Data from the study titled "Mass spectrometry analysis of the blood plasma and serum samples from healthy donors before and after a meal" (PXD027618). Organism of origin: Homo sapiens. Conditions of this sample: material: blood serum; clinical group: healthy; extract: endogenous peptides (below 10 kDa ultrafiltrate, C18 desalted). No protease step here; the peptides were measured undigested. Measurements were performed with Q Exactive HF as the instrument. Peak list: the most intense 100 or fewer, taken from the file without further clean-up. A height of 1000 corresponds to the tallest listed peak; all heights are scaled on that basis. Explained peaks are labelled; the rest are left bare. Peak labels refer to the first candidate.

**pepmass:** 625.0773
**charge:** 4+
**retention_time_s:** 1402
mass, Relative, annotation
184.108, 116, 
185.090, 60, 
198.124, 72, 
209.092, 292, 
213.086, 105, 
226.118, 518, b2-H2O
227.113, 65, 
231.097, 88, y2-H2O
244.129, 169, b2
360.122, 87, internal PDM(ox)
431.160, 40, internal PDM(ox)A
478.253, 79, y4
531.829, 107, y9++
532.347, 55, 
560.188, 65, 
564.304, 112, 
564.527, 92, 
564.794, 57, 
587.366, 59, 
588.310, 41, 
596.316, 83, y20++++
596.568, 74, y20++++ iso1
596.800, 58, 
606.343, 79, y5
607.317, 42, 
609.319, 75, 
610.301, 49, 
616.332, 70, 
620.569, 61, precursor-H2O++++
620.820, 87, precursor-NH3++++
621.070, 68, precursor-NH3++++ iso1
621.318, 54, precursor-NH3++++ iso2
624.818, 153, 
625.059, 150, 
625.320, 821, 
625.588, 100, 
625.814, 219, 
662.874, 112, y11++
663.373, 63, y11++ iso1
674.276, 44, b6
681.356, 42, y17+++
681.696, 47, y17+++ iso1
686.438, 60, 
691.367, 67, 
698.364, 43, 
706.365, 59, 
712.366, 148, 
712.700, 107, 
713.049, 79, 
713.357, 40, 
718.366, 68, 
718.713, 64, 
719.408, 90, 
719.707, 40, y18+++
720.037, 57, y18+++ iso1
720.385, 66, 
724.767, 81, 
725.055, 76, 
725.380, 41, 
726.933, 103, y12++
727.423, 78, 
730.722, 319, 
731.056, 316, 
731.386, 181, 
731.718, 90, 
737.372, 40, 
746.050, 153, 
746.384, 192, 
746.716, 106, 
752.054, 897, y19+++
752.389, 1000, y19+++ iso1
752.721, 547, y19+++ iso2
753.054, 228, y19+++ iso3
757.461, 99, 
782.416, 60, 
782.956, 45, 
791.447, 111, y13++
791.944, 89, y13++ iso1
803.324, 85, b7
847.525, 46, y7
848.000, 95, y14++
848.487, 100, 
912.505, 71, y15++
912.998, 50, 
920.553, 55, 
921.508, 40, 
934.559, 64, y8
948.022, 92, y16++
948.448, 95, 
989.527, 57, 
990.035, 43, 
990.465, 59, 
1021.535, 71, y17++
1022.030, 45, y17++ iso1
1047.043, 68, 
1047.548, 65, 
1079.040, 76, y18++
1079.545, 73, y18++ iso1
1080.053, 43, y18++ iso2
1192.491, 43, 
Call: DKPDM(ox)AEIEKFDKSKLKKTET [0.99]
PTMs: oxidation on M5 | Monoisotopic mass: 2496.2782 Da | Precursor error: +0.8 ppm | Intensity explained: 47% | Bonds covered: 15 of 20 | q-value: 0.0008 | Observed mass: 2496.280 Da | Stretches of unproven order: F11-D12, K15-L16, K18-T21